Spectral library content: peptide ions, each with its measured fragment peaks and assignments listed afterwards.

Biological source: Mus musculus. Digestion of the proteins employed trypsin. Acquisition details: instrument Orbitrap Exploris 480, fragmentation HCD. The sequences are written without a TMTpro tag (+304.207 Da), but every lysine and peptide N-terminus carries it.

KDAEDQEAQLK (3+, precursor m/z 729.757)
175.120: 293
179.170: 29
230.171: 241
232.178: 50
233.181: 116
254.162: 40
255.146: 72
272.172: 999
305.215: 123 [cleaved tag]
369.262: 33 [b(1)²⁺]
376.252: 43
388.288: 50
426.776: 168 [b(2)²⁺]
451.321: 433 [y(1)]
452.284: 31
472.253: 66
526.817: 72 [b(4)²⁺]
564.406: 242 [y(2)]
584.331: 281 [b(5)²⁺]
590.349: 64
640.364: 35
648.361: 106 [b(6)²⁺]
667.398: 29
675.438: 65 [y(3)-NH3]
692.413: 32
692.466: 119 [y(3)]
696.424: 28
697.916: 78
698.885: 89
712.882: 225 [b(7)²⁺]
748.401: 143 [b(8)²⁺]
756.915: 56
763.503: 148 [y(4)]
812.431: 120 [b(9)²⁺]
852.547: 67 [b(2)]
868.973: 30 [b(10)²⁺]
892.546: 50 [y(5)]
922.485: 51
957.976: 29
958.478: 190
1003.579: 38 [y(6)-NH3]
1006.515: 36
1007.513: 72
1008.057: 29
1010.527: 38
1011.531: 49
1012.536: 67
1013.564: 49
1014.064: 95
1016.068: 94
1016.570: 154
1020.606: 57 [y(6)]
1167.658: 62 [b(5)]
1297.686: 61
1298.685: 81
1335.726: 31
1424.760: 31 [b(7)]
1755.816: 29
1759.823: 47
1760.828: 80
1866.978: 42
1875.000: 41
1877.011: 51
1879.016: 44
Reliability: very strong, 99%

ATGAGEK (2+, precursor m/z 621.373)
173.150: 60
175.120: 63
179.170: 86
230.171: 641
232.177: 126
233.181: 269
233.187: 69
248.194: 33
290.184: 32
305.215: 534 [cleaved tag]
348.257: 268 [a(1)]
376.252: 669 [b(1)]
388.288: 186
392.247: 185
433.273: 68
449.305: 38 [a(2)]
450.318: 90
451.284: 87
451.321: 999 [y(1)]
461.269: 61
477.301: 315 [b(2)]
479.279: 236
516.311: 36 [b(3)-H2O]
534.323: 254 [b(3)]
566.350: 111
577.365: 159 [a(4)]
580.364: 134 [y(2)]
604.311: 96
605.360: 330 [b(4)]
612.366: 66 [prec-H2O²⁺]
637.329: 64
637.386: 414 [y(3)]
649.384: 70
662.381: 209 [b(5)]
677.380: 35
708.425: 191 [y(4)]
709.368: 33
711.374: 33
763.427: 126 [a(6)]
764.451: 363
791.427: 340 [b(6)]
792.407: 344
809.437: 133
810.417: 79
850.409: 38
851.485: 139
858.455: 31
866.493: 576 [y(6)]
937.531: 233
938.517: 97
1009.558: 70
1010.556: 75
1012.575: 170
1013.558: 80
1062.585: 76
1063.586: 123
1064.572: 142
1066.590: 106
1068.600: 94
1079.602: 103
1080.604: 470
1081.598: 754
1084.612: 814
1086.620: 826
Reliability: very strong, 99%